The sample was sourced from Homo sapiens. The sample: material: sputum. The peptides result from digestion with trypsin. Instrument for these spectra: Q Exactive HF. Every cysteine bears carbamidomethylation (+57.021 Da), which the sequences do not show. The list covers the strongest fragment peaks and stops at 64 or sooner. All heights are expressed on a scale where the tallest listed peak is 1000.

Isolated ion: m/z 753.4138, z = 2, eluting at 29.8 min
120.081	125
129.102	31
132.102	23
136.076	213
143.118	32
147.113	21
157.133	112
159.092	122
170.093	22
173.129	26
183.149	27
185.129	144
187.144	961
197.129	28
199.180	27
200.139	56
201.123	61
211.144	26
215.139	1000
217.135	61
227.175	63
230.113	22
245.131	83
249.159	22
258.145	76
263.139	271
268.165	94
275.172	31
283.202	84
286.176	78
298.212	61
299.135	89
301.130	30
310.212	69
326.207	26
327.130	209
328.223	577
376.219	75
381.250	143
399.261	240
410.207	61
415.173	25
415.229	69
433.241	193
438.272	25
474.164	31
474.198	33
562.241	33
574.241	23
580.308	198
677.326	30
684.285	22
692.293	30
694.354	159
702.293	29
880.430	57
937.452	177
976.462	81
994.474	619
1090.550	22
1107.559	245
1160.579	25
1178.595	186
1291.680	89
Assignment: TLLAIGGWNFGTQK
Certainty: 90%
Mods: none; Theoretical neutral mass: 1504.8038 Da; Explained intensity: 77%; Bond coverage: 12 of 13; Protein: Chitotriosidase-1 (CHIT1, Q13231); Neutral mass: 1504.813 Da
Interpreted peaks: {"147.113": "y1", "275.172": "y2", "376.219": "y3", "433.241": "y4", "580.308": "y5", "694.354": "y6", "880.430": "y7", "937.452": "y8", "994.474": "y9", "1107.559": "y10", "1178.595": "y11", "1291.680": "y12", "215.139": "b2", "328.223": "b3", "399.261": "b4", "129.102": "y1-H2O", "258.145": "y2-NH3", "415.229": "y4-H2O", "677.326": "y6-NH3", "976.462": "y9-H2O", "1160.579": "y11-H2O", "197.129": "b2-H2O", "310.212": "b3-H2O", "381.250": "b4-H2O", "187.144": "a2", "157.133": "LA-CO internal", "185.129": "LA internal", "199.180": "LL-CO internal", "227.175": "LL internal", "230.113": "TQ internal", "298.212": "LLA internal", "301.130": "WN internal", "415.173": "GGWN internal", "120.081": "F immonium", "159.092": "W immonium"}